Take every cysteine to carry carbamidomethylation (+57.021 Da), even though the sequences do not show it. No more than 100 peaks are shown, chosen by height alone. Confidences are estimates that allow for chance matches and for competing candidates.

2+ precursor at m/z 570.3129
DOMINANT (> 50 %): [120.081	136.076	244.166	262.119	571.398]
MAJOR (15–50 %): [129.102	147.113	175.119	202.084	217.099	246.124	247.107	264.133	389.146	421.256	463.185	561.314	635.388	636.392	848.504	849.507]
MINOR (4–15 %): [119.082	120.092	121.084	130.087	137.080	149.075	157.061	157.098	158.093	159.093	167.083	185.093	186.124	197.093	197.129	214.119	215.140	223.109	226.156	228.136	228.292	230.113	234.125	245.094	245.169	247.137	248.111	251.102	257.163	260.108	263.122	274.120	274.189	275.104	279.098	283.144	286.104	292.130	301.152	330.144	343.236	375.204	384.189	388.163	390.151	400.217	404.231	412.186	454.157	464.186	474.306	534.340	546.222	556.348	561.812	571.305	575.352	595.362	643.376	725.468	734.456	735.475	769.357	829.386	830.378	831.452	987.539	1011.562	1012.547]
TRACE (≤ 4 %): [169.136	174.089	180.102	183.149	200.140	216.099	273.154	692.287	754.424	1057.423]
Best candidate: QYNVTIFVR (high, 99%)
Mods: none; Calculated mass: 1138.6135 Da; Precursor mass error: -2.0 ppm; Explained intensity: 40%; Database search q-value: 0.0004; Protein's organism: Bombyx mori; Neutral mass: 1138.611 Da; Order taken from the database: none
Fragment matches: 120.081 is immonium F, 136.076 is immonium Y, 635.388 is y5, 175.119 is y1, 848.504 is y7, 389.146 is b3-NH3, 849.507 is y7 M+1, 636.392 is y5 M+1, 264.133 is a2, 421.256 is y3, 561.314 is precursor-H2O++, 734.456 is y6, 274.120 is b2-H2O, 534.340 is y4, 275.104 is b2-NH3, 121.084 is immonium F M+1, 404.231 is y3-NH3, 388.163 is b3-H2O, 274.189 is y2, 137.080 is immonium Y M+1, 1011.562 is y8, 561.812 is precursor-H2O++ M+1, 158.093 is y1-NH3, 292.130 is b2, 257.163 is y2-NH3, 390.151 is b3-NH3 M+1

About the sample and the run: The sample is from Bombyx mori. Experimental condition: material: whole animal; time: pupa, day 3 post-pupation; stage: pupa. Proteins were proteolysed with trypsin. Recorded with HCD fragmentation (instrument: Orbitrap Exploris 480).